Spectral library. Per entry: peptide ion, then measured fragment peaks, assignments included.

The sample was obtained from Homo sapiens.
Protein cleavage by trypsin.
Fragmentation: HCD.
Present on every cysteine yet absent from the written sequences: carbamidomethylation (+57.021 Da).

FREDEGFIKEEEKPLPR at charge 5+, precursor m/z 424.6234
peak_mz:997.533; rel:51; assignment:y8
peak_mz:868.485; rel:37; assignment:y7
peak_mz:757.412; rel:41
peak_mz:734.313; rel:92; assignment:b6
peak_mz:716.302; rel:56; assignment:b6-H2O
peak_mz:677.290; rel:32; assignment:b5
peak_mz:644.327; rel:68
peak_mz:619.859; rel:34; assignment:y10++
peak_mz:610.404; rel:58; assignment:y5
peak_mz:563.319; rel:106; assignment:y9++
peak_mz:548.248; rel:338; assignment:b4
peak_mz:530.233; rel:88; assignment:b4-H2O
peak_mz:516.232; rel:46; assignment:int. KEEE
peak_mz:499.279; rel:39
peak_mz:498.221; rel:36
peak_mz:490.267; rel:35; assignment:y8-H2O++
peak_mz:482.311; rel:1000; assignment:y4
peak_mz:476.263; rel:40
peak_mz:433.221; rel:57; assignment:b3
peak_mz:405.225; rel:37; assignment:a3
peak_mz:401.178; rel:138; assignment:int. RED
peak_mz:385.257; rel:81; assignment:y3
peak_mz:383.169; rel:32; assignment:int. RED-H2O
peak_mz:304.178; rel:117; assignment:b2
peak_mz:287.151; rel:177; assignment:b2-NH3
peak_mz:272.173; rel:356; assignment:y2
peak_mz:255.146; rel:101; assignment:y2-NH3
peak_mz:242.187; rel:32; assignment:int. IK
peak_mz:241.659; rel:103; assignment:y4++
peak_mz:240.135; rel:133
peak_mz:233.166; rel:53
peak_mz:227.067; rel:46
peak_mz:211.145; rel:44; assignment:int. PL
peak_mz:205.098; rel:39; assignment:int. GF
peak_mz:195.114; rel:37
peak_mz:183.150; rel:78; assignment:int. PL-CO
peak_mz:177.103; rel:141; assignment:int. GF-CO
peak_mz:175.120; rel:90; assignment:y1
peak_mz:129.103; rel:498
peak_mz:120.081; rel:624; assignment:imm F
Probability correct: 0.99

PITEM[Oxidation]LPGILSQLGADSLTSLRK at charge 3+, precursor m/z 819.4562
peak_mz:1757.029; rel:61
peak_mz:1488.836; rel:100; assignment:y14
peak_mz:1376.765; rel:130
peak_mz:1375.733; rel:203; assignment:y13
peak_mz:1288.734; rel:61; assignment:y12
peak_mz:1168.636; rel:62; assignment:b11
peak_mz:1160.674; rel:342; assignment:y11
peak_mz:1123.610; rel:300; assignment:y21++
peak_mz:1081.600; rel:172; assignment:b10
peak_mz:1047.579; rel:1000; assignment:y10
peak_mz:1009.065; rel:130
peak_mz:1008.565; rel:53; assignment:y19++
peak_mz:990.555; rel:236; assignment:y9
peak_mz:968.512; rel:476; assignment:b9
peak_mz:935.041; rel:147; assignment:y18++
peak_mz:920.526; rel:109
peak_mz:919.510; rel:263; assignment:y8
peak_mz:878.503; rel:630; assignment:y17++
peak_mz:855.432; rel:159; assignment:b8
peak_mz:814.123; rel:47
peak_mz:805.486; rel:109
peak_mz:804.497; rel:284; assignment:y7
peak_mz:701.355; rel:382; assignment:b6
peak_mz:688.890; rel:60
peak_mz:683.341; rel:55; assignment:b6-H2O
peak_mz:673.361; rel:104; assignment:a6
peak_mz:604.385; rel:187; assignment:y5
peak_mz:588.270; rel:188; assignment:b5
peak_mz:580.833; rel:119; assignment:y11++
peak_mz:541.301; rel:107
peak_mz:524.286; rel:57; assignment:y10++
peak_mz:503.329; rel:57; assignment:y4
peak_mz:485.260; rel:54
peak_mz:470.763; rel:163
peak_mz:441.237; rel:60; assignment:b4
peak_mz:378.134; rel:50; assignment:int. TEM[Oxidation]
peak_mz:312.192; rel:117; assignment:b3
peak_mz:211.145; rel:166; assignment:b2
peak_mz:183.149; rel:341; assignment:a2
peak_mz:120.082; rel:67
Probability correct: 0.99